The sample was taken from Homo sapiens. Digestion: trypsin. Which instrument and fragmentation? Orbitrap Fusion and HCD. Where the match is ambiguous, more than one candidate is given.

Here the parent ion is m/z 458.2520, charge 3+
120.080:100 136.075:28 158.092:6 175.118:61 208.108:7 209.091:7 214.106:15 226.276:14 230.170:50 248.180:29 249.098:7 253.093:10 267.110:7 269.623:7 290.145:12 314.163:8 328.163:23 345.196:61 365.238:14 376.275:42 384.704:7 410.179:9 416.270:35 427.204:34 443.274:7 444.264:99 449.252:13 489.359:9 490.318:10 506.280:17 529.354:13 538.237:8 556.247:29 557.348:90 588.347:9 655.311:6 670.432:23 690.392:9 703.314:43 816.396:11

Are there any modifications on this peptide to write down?
Yes. To report: a TMT 6/10/11-plex tag on the N-terminus.

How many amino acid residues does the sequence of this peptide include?
The peptide is 9 residues long.

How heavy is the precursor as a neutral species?
1371.734 Da, found by subtracting 1.00728 from the m/z and multiplying the difference by 3.

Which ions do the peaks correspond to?
175.118 is y(1); 290.145 is y(2); 427.204 is y(3); 214.106 is y(3)^2; 556.247 is y(4); 703.314 is y(5); 816.396 is y(6); 345.196 is b(1); 444.264 is b(2); 557.348 is b(3); 670.432 is b(4); 158.092 is y(1)-NH3; 410.179 is y(3)-NH3; 538.237 is y(4)-H2O; 269.623 is y(4)-H2O^2; 416.270 is a(2); 529.354 is a(3); 249.098 is internal EH-H2O; 253.093 is internal HD; 267.110 is internal EH; 120.080 is Imm-F; 230.170 is tag ion

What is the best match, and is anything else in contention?
(+229.16)-DVLLFEHDR
ID confidence: very high, 99%

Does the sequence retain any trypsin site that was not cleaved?
No site was missed.

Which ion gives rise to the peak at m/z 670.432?
That's b(4) at m/z 670.432, in other words the first 4 residues (DVLL), charge 1+.

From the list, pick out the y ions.
y1, y2, y3, y4, y5 and y6.

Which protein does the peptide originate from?
Transmembrane protein 223 (TMEM223, A0PJW6), residues 33 to 41.